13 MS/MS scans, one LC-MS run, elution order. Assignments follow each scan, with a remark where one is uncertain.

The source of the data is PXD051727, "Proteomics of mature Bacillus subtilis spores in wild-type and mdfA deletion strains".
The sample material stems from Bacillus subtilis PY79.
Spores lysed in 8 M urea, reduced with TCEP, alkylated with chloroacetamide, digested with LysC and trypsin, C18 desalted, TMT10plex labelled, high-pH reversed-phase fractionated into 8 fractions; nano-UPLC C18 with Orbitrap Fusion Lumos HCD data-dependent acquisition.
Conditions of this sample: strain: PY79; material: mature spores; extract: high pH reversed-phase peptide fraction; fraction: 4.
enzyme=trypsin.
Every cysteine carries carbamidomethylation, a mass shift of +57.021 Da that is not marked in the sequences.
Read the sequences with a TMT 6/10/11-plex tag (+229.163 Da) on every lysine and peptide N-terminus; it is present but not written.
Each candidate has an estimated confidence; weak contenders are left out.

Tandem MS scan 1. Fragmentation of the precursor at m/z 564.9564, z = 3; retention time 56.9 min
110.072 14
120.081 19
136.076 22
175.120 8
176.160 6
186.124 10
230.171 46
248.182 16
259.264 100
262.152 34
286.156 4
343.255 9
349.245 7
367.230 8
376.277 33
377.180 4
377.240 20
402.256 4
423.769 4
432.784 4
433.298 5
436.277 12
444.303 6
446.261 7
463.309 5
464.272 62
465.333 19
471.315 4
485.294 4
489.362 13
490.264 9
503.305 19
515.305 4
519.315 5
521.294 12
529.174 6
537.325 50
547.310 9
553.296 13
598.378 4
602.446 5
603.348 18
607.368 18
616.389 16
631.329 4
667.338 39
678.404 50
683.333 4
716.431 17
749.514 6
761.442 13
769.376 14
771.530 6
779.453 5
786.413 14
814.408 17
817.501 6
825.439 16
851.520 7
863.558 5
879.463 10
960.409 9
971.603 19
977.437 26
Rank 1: HGENFM[Dioxidation]ILLDSR
Certainty: strong
Calculated monoisotopic mass: 1691.8504 Da
Share of listed intensity explained: 31%
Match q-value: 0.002
Precursor neutral mass: 1691.847 Da
Assignments: 110.072 = imm H, 120.081 = imm F, 175.120 = y1, 230.171 = cleaved tag, 262.152 = y2, 367.230 = b1, 377.180 = y3, 490.264 = y4, 553.296 = b3, 603.348 = y5, 667.338 = b4, 716.431 = y6, 786.413 = a5, 814.408 = b5, 879.463 = y7, 960.409 = b6-NH3, 977.437 = b6

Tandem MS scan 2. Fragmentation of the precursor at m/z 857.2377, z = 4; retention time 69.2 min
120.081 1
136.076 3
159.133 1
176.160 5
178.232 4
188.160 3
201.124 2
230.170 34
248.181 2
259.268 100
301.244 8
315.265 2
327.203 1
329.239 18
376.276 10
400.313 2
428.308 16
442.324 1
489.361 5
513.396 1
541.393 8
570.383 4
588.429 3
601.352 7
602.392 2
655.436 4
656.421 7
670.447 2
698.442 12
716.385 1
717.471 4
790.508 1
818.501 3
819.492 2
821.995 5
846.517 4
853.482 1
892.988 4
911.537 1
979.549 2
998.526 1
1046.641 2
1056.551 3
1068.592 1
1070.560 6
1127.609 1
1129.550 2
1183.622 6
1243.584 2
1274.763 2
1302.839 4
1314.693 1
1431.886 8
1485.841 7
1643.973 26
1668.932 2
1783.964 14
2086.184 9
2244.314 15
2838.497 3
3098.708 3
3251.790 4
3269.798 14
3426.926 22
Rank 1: VVINYYSN[Deamidated]KQDPNEVKEEVIK
Certainty: strong
Calculated monoisotopic mass: 3424.9265 Da
Share of listed intensity explained: 39%
Precursor neutral mass: 3424.922 Da
Assignments: 136.076 = imm Y, 230.170 = cleaved tag, 301.244 = a1, 327.203 = int VIN, 329.239 = b1, 376.276 = y1, 400.313 = a2, 428.308 = b2, 489.361 = y2, 513.396 = a3, 541.393 = b3, 588.429 = y3, 601.352 = int N[Deamidated]KQ, 602.392 = y6++, 655.436 = b4, 717.471 = y4, 790.508 = a5, 818.501 = b5, 821.995 = y10++, 846.517 = y5, 1068.592 = b7, 1183.622 = b8, 1302.839 = y7, 1431.886 = y8, 1668.932 = b10, 1783.964 = b11, 2838.497 = b18

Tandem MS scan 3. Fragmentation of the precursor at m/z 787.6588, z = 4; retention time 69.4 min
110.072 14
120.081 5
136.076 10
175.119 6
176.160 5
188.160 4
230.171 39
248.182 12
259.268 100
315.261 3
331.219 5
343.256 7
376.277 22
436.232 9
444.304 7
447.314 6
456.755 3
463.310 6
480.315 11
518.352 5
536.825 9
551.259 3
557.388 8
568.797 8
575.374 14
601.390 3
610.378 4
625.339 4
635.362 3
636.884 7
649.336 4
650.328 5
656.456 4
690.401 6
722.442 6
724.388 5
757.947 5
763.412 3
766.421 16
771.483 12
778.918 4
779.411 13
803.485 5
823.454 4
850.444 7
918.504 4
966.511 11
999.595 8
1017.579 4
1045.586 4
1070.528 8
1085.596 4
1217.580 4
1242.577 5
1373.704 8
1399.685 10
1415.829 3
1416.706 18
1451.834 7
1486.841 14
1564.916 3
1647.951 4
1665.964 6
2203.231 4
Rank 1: LHLEEDAGKLTHTGDGYSLVDFNR via the M+2 peak
Certainty: strong
Calculated monoisotopic mass: 3144.6246 Da
Share of listed intensity explained: 31%
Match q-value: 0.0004
Precursor neutral mass: 3146.606 Da (M+2 peak)
Assignments: 110.072 = imm H, 120.081 = imm F, 136.076 = imm Y, 175.119 = y1, 230.171 = cleaved tag, 315.261 = a1, 343.256 = b1, 436.232 = y3, 480.315 = b2, 551.259 = y4, 635.362 = b13+++, 650.328 = y5, 722.442 = b4, 763.412 = y6, 850.444 = y7, 966.511 = b6, 1070.528 = y9, 1242.577 = y11, 1451.834 = b9, 1564.916 = b10, 1647.951 = b11-H2O, 1665.964 = b11

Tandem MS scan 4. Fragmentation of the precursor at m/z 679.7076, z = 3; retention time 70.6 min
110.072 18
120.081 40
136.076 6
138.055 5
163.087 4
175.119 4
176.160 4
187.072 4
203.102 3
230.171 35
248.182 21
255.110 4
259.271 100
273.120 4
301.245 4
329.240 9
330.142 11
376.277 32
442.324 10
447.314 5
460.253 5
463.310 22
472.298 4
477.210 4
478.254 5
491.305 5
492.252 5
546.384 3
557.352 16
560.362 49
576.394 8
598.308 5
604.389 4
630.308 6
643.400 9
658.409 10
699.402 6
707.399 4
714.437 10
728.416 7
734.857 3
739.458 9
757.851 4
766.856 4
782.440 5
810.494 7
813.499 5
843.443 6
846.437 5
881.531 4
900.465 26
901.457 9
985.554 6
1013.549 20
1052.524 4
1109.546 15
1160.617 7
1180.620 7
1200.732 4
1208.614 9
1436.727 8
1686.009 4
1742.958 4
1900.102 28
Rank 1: VIDGNN[Deamidated]GLFVAM[Oxidation]PSK
Certainty: very strong
Calculated monoisotopic mass: 2036.1018 Da
Share of listed intensity explained: 45%
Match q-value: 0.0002
Precursor neutral mass: 2036.101 Da
Assignments: 120.081 = imm F, 230.171 = cleaved tag, 301.245 = a1, 329.240 = b1, 376.277 = y1, 442.324 = b2, 463.310 = y2, 557.352 = b3, 560.362 = y3, 643.400 = y4-CH4SO, 707.399 = y4, 714.437 = y5-CH4SO, 728.416 = b5, 843.443 = b6, 846.437 = y14-NH3++, 900.465 = b7, 985.554 = a8, 1013.549 = b8, 1160.617 = b9

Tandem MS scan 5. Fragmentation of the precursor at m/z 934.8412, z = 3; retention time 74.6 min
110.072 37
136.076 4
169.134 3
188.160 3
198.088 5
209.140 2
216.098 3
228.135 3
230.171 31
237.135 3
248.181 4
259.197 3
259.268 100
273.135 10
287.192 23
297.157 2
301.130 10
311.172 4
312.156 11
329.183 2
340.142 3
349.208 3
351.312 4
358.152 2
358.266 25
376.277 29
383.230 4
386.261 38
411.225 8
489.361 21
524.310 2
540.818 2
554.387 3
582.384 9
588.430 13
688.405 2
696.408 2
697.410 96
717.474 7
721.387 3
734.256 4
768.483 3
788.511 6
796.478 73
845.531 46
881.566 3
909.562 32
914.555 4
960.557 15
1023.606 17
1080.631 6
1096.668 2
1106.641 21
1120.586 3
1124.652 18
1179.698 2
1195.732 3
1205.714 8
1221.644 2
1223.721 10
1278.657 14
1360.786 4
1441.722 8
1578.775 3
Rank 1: GVPVDVINTVHYGTCN[Deamidated]GAEVLK via the M+1 peak
Certainty: strong
Calculated monoisotopic mass: 2800.4835 Da
Share of listed intensity explained: 82%
Precursor neutral mass: 2801.502 Da (M+1 peak)
Assignments: 110.072 = imm H, 136.076 = imm Y, 198.088 = int NT-H2O, 209.140 = int VH-CO, 216.098 = int NT, 228.135 = int IN, 230.171 = cleaved tag, 237.135 = int VH, 259.197 = a1, 273.135 = int HY-CO, 287.192 = b1, 301.130 = int HY, 311.172 = int INT-H2O, 312.156 = int PVD, 329.183 = int INT, 358.152 = int HYG, 358.266 = a2, 376.277 = y1, 386.261 = b2, 411.225 = int VPVD, 489.361 = y2, 524.310 = int PVDVI, 554.387 = a4, 582.384 = b4, 588.430 = y3, 697.410 = b5, 717.474 = y4, 768.483 = a6, 788.511 = y5, 796.478 = b6, 845.531 = y6, 881.566 = a7, 909.562 = b7, 960.557 = y7, 1023.606 = b8, 1106.641 = b9-H2O, 1120.586 = y8, 1124.652 = b9, 1195.732 = a10, 1205.714 = b10-H2O, 1221.644 = y9, 1223.721 = b10, 1278.657 = y10, 1360.786 = b11, 1441.722 = y11, 1578.775 = y12

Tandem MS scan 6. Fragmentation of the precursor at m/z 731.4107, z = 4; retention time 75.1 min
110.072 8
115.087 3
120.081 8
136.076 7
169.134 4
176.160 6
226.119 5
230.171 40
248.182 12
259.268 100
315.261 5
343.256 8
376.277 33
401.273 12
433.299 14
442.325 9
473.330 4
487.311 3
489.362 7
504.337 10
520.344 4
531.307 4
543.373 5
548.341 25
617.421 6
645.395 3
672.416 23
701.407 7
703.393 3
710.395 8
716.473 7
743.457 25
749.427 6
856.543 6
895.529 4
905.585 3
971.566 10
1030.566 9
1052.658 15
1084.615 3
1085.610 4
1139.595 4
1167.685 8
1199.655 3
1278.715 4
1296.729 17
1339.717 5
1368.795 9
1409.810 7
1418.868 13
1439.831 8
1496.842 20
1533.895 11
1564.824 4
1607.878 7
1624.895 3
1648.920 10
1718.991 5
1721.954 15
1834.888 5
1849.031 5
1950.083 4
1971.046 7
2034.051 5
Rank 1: LVTEALDNNPQSIEDFKN[Deamidated]GK via the M+2 peak
Certainty: strong
Calculated monoisotopic mass: 2919.5798 Da
Share of listed intensity explained: 43%
Precursor neutral mass: 2921.614 Da (M+2 peak)
Assignments: 120.081 = imm F, 230.171 = cleaved tag, 315.261 = a1, 343.256 = b1, 376.277 = y1, 433.299 = y2, 442.325 = b2, 543.373 = b3, 672.416 = b4, 743.457 = b5, 856.543 = b6, 905.585 = y4, 971.566 = b7, 1052.658 = y5, 1085.610 = b8, 1167.685 = y6, 1199.655 = b9, 1278.715 = y7-H2O, 1296.729 = y7, 1409.810 = y8, 1496.842 = y9, 1624.895 = b13, 1721.954 = y11

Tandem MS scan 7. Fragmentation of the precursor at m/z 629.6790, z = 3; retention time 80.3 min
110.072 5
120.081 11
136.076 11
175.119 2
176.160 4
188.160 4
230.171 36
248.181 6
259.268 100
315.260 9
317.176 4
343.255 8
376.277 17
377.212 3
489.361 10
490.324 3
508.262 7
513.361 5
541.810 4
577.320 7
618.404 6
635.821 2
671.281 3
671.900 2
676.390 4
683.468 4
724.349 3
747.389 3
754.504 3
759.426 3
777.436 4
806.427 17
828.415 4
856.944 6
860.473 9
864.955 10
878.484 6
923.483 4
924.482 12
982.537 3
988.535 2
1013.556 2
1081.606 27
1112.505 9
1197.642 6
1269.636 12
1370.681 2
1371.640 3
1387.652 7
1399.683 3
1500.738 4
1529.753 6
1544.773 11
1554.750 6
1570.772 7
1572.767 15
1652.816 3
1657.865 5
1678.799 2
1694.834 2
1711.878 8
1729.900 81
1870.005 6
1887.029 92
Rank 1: IFNSDVLNDELK and a sodium ion in place of a proton (+21.982 Da), position not fixed by the fragments
Certainty: strong
Precursor neutral mass: 1886.015 Da
Assignments: 120.081 = imm F, 230.171 = cleaved tag, 315.260 = a1, 343.255 = b1, 376.277 = y1, 489.361 = y2, 490.324 = b2, 618.404 = y3, 806.427 = b5, 982.537 = y6, 1081.606 = y7, 1269.636 = b9, 1544.773 = y11, 1887.029 = precursor

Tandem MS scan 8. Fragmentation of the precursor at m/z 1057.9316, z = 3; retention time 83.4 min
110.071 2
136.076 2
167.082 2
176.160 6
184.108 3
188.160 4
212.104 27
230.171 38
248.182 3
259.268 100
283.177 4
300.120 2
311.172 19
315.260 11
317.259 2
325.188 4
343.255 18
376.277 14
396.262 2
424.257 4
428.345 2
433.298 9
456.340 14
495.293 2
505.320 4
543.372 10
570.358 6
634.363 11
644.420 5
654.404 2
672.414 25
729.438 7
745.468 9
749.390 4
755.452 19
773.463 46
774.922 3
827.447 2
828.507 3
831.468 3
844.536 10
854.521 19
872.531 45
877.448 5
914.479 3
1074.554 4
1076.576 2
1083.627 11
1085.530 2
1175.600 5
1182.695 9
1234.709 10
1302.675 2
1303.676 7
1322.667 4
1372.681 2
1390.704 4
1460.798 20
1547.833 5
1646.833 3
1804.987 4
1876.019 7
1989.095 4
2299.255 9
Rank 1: LLSETVPNVIAGSISPEKQDEEK via the M+1 peak
Certainty: very strong
Calculated monoisotopic mass: 3169.7691 Da
Share of listed intensity explained: 69%
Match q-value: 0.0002
Precursor neutral mass: 3170.773 Da (M+1 peak)
Assignments: 184.108 = int PN-CO, 212.104 = int PN, 230.171 = cleaved tag, 311.172 = int VPN, 315.260 = a1, 343.255 = b1, 376.277 = y1, 424.257 = int PNVI, 428.345 = a2, 456.340 = b2, 495.293 = int PNVIA, 505.320 = y2, 543.372 = b3, 634.363 = y3, 644.420 = a4, 654.404 = b4-H2O, 672.414 = b4, 745.468 = a5, 749.390 = y4, 755.452 = b5-H2O, 773.463 = b5, 827.447 = int PEKQD, 844.536 = a6, 854.521 = b6-H2O, 872.531 = b6, 877.448 = y5, 1083.627 = b8, 1182.695 = b9, 1234.709 = y6, 1460.798 = y8, 1547.833 = y9, 1804.987 = y12, 1876.019 = y13, 1989.095 = y14, 2299.255 = y17

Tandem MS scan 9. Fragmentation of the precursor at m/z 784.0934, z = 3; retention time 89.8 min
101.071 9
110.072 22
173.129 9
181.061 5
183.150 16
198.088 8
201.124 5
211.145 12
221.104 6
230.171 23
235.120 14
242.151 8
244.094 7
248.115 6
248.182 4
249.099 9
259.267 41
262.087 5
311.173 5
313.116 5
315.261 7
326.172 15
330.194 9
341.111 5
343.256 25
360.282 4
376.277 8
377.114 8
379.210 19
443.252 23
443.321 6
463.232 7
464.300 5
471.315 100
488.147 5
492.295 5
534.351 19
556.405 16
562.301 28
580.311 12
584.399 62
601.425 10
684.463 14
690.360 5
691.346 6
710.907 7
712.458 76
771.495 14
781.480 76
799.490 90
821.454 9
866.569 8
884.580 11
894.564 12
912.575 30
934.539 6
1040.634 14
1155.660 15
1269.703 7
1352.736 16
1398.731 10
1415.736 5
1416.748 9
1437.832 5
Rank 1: LQLQSLQN[Deamidated]NM[Oxidation]ILQHPLDV
Certainty: strong
Calculated monoisotopic mass: 2349.2565 Da
Share of listed intensity explained: 83%
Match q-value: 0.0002
Precursor neutral mass: 2349.258 Da
Assignments: 101.071 = imm Q, 110.072 = imm H, 173.129 = int SL-CO, 183.150 = int PL-CO, 201.124 = int SL, 211.145 = int PL, 230.171 = cleaved tag, 235.120 = int HP, 242.151 = int QL, 244.094 = int QN[Deamidated], 262.087 = int NM[Oxidation], 315.261 = a1, 326.172 = int PLD, 343.256 = b1, 377.114 = int N[Deamidated]NM[Oxidation], 379.210 = int LQH, 443.252 = y4, 443.321 = a2, 463.232 = int HPLD, 471.315 = b2, 492.295 = int ILQH, 556.405 = a3, 562.301 = y5-H2O, 580.311 = y5, 584.399 = b3, 684.463 = a4, 690.360 = y6-H2O, 691.346 = y6-NH3, 712.458 = b4, 771.495 = a5, 781.480 = b5-H2O, 799.490 = b5, 821.454 = y7, 884.580 = a6, 894.564 = b6-H2O, 912.575 = b6, 934.539 = y8, 1040.634 = b7, 1155.660 = b8, 1269.703 = b9, 1352.736 = b10-CH4SO, 1398.731 = b10-H2O, 1416.748 = b10

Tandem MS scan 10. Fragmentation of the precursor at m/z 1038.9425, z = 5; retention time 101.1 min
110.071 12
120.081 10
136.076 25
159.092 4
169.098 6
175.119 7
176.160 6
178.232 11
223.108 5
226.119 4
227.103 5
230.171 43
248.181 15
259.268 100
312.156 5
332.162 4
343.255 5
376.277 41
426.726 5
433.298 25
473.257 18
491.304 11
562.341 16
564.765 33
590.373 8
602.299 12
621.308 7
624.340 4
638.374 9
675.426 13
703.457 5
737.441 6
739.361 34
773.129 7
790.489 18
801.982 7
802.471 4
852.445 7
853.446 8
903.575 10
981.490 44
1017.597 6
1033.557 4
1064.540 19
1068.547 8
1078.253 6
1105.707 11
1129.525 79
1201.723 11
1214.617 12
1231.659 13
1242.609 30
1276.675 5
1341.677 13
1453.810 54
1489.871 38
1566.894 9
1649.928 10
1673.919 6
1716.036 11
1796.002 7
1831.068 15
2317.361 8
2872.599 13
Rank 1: LYLKEPTADLLDEKPQQSDETELGISYDEIDDYLEGK via the M+1 peak
Certainty: moderate
Alternative assignments: LYLKEPTADLLDEKPQQ[Deamidated]SDETELGISYDEIDDYLEGK (very weak); LYLKEPTADLLDEKPQ[Deamidated]QSDETELGISYDEIDDYLEGK (very weak)
Precursor neutral mass: 5189.676 Da (M+1 peak)
Assignments under the best match: 136.076 = imm Y, 230.171 = cleaved tag, 343.255 = b1, 376.277 = y1, 433.298 = y2, 562.341 = y3, 675.426 = y4, 773.129 = b14+++, 801.982 = b10++, 1068.547 = y7, 1105.707 = b5, 1489.871 = b9, 1716.036 = b11, 1831.068 = b12, 2317.361 = b14, 2872.599 = b19

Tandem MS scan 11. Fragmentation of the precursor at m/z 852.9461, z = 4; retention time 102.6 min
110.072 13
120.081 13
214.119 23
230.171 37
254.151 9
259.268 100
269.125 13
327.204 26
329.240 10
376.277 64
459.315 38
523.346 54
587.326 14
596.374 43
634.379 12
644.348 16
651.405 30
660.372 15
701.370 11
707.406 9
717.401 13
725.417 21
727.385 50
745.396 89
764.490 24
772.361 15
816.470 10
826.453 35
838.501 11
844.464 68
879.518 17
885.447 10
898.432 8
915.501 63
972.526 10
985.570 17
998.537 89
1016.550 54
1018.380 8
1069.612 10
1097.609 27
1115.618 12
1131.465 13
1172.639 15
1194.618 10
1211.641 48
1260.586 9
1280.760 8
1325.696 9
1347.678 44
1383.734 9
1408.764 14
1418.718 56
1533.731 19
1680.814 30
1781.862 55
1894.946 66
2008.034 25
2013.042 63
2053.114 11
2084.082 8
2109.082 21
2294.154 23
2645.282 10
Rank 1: VEEGTVATVGQTIITFDAPGYEDLQFK plus a sodium ion in place of a proton (+21.982 Da), site not determined
Certainty: strong
Precursor neutral mass: 3407.755 Da
Assignments: 120.081 = imm F, 230.171 = cleaved tag, 329.240 = b1, 376.277 = y1, 523.346 = y2, 587.326 = b3, 634.379 = y3-NH3, 644.348 = b4, 651.405 = y3, 717.401 = a5, 727.385 = b5-H2O, 745.396 = b5, 764.490 = y4, 816.470 = a6, 826.453 = b6-H2O, 844.464 = b6, 879.518 = y5, 915.501 = b7, 998.537 = b8-H2O, 1016.550 = b8, 1097.609 = b9-H2O, 1115.618 = b9, 1172.639 = b10, 1325.696 = y9, 1383.734 = b12-H2O, 1680.814 = y12, 1781.862 = y13, 1894.946 = y14, 2008.034 = y15, 2013.042 = b17, 2084.082 = b18, 2109.082 = y16, 2294.154 = y18, 2645.282 = b23

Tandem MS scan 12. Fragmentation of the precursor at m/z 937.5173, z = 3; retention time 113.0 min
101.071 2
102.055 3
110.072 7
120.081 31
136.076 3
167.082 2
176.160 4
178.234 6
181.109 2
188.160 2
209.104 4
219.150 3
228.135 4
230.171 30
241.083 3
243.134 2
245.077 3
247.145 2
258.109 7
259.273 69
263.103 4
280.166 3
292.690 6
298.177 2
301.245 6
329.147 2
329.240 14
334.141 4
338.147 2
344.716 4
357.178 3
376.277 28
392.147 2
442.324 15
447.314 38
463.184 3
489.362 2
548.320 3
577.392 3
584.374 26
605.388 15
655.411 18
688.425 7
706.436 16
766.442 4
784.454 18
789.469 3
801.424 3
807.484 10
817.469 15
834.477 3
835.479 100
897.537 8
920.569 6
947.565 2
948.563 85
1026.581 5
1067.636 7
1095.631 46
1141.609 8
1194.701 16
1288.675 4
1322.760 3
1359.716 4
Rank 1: VLYTEIFVQEAFN[Deamidated]EIEAHAK
Certainty: strong
Calculated monoisotopic mass: 2809.4944 Da
Share of listed intensity explained: 85%
Precursor neutral mass: 2809.530 Da
Assignments: 101.071 = imm Q, 102.055 = imm E, 110.072 = imm H, 120.081 = imm F, 136.076 = imm Y, 181.109 = int AH-CO, 209.104 = int AH, 219.150 = int FV-CO, 228.135 = int VQ, 230.171 = cleaved tag, 243.134 = int EI, 245.077 = int N[Deamidated]E, 247.145 = int FV, 258.109 = int QE, 263.103 = int FN[Deamidated], 292.690 = y3++, 301.245 = a1, 329.147 = int QEA, 329.240 = b1, 334.141 = int AFN[Deamidated], 338.147 = int EAH, 357.178 = int VQE, 376.277 = y1, 392.147 = int FN[Deamidated]E, 442.324 = b2, 447.314 = y2, 463.184 = int EAFN[Deamidated], 577.392 = a3, 584.374 = y3, 605.388 = b3, 655.411 = y4, 688.425 = b4-H2O, 706.436 = b4, 766.442 = y5-H2O, 784.454 = y5, 807.484 = a5, 817.469 = b5-H2O, 835.479 = b5, 897.537 = y6, 920.569 = a6, 948.563 = b6, 1026.581 = y7, 1067.636 = a7, 1095.631 = b7, 1141.609 = y8, 1194.701 = b8, 1288.675 = y9, 1322.760 = b9, 1359.716 = y10

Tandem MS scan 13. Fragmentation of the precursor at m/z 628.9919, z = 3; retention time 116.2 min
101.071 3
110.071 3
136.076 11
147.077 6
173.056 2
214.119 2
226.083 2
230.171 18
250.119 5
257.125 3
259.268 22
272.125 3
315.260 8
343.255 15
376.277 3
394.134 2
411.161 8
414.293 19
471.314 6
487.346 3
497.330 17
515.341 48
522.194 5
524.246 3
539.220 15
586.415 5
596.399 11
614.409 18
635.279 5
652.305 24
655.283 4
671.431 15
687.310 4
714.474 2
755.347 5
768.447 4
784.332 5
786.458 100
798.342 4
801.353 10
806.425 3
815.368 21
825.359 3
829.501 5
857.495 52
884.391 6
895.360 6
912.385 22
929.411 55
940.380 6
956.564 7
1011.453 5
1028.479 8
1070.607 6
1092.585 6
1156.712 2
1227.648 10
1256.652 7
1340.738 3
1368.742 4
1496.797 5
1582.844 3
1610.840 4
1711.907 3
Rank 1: unidentified
Precursor neutral mass: 1883.954 Da